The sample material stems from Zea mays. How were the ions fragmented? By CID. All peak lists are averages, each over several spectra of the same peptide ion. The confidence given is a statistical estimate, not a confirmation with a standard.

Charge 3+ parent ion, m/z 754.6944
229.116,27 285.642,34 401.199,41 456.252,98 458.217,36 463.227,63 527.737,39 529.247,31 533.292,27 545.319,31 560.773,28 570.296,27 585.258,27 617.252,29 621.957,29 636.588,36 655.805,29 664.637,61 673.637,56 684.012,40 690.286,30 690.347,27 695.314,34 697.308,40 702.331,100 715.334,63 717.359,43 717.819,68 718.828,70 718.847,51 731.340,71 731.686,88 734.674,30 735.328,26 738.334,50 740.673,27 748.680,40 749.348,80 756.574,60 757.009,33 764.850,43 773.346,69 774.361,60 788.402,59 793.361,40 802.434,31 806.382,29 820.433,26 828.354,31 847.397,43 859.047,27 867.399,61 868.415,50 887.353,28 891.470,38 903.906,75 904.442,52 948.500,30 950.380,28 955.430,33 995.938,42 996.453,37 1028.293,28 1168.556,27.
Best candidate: ASIEQWLHNEEHAFNPPSR - 0.99
Mods: none | Chemical formula: C100H144N30O31 | Matched intensity: 38% | Backbone bonds with an ion: 11 of 18 | Order taken from the database: A1-I3, H8-E10, P16-R19
Annotated peaks: 285.64 y5^2+, 401.20 b4, 456.25 y4, 458.22 internal SIEQ, 463.23 y8^2+, 527.74 y9^2+, 529.25 b5, 570.30 y5, 697.31 b6-18, 715.33 b6, 717.36 y6, 717.82 y12^2+, 748.68 prec-18^3+, 764.85 b13-17^2+, 773.35 b13^2+, 774.36 y13^2+, 788.40 y7, 867.40 y14^2+, 903.91 b15^2+, 995.94 y16^2+, 996.45 y16^2+ iso1